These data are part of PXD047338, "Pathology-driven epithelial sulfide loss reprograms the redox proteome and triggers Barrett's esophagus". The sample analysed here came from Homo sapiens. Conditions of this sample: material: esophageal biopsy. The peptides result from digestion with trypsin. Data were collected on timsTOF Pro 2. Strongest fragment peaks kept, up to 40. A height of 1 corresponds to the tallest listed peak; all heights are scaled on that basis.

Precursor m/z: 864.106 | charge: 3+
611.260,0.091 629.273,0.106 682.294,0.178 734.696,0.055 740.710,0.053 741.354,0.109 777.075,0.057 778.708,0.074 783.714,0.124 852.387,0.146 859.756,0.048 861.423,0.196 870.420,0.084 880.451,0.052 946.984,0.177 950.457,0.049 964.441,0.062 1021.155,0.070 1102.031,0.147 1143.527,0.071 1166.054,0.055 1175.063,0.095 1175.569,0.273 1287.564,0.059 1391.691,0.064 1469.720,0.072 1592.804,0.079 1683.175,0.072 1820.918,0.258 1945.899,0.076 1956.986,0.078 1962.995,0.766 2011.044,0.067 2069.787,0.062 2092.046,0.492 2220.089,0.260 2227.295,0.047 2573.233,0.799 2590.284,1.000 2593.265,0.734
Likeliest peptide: EIKQEAAVELSQLRDPQHDLDR
Estimated confidence: 0.90
Modifications: none
Share of listed intensity explained: 30%
Bonds covered: 6 of 21
Organism: Homo sapiens
Observed mass: 2589.296 Da
Annotation:
mz,ion
861.423,y14 2+
1102.031,y19-NH3 2+
1592.804,y13
1820.918,y15
1962.995,y17
2092.046,y18
2220.089,y19